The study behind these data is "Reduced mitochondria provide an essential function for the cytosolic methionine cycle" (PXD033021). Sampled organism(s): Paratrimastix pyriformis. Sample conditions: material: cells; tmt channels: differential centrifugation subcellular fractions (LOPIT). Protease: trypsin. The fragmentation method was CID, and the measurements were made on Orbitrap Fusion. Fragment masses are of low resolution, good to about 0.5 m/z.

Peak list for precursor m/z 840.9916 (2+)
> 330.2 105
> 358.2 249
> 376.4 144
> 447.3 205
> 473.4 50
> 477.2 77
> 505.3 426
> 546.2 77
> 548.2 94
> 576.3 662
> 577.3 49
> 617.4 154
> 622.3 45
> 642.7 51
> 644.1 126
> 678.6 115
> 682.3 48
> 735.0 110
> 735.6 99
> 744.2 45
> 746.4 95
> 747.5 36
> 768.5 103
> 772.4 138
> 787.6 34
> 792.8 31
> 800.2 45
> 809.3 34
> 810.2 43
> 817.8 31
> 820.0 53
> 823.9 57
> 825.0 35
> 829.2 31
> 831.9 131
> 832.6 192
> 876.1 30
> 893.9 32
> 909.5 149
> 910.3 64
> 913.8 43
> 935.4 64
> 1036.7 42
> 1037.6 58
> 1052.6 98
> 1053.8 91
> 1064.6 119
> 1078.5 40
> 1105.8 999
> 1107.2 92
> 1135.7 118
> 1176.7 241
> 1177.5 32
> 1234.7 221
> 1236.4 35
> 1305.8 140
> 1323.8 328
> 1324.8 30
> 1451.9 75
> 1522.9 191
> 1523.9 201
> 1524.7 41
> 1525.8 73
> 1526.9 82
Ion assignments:
- y1+, 376.4
- y2+, 447.3
- y4+, 617.4
- y5+, 746.4
- y6+, 909.5
- y8+, 1105.8
- y9+, 1176.7
- y10+, 1323.8
- b1+, 358.2
- b2+, 505.3
- b3+, 576.3
- b5+, 772.4
- b6+, 935.4
- b7+, 1064.6
- b8+, 1135.7
- b9+, 1234.7
- b10+, 1305.8
- a1+, 330.2
- a3+, 548.2
- a7+, 1036.7
- precursor-H2O++, 831.9
- b3+ iso1, 577.3
- y5+ iso1, 747.5
- y6+ iso1, 910.3
- y10+ iso1, 1324.8
Best candidate: (+229.16)-QFAPVYEAVAK(+229.16)
Confidence: 99%
Mods: a TMT 6/10/11-plex tag on the N-terminus and a TMT 6/10/11-plex tag on K11; Error: +2.0 ppm; Explained intensity: 65%; Bond coverage: 9 of 10; Organism: Paratrimastix pyriformis; Neutral mass: 1679.969 Da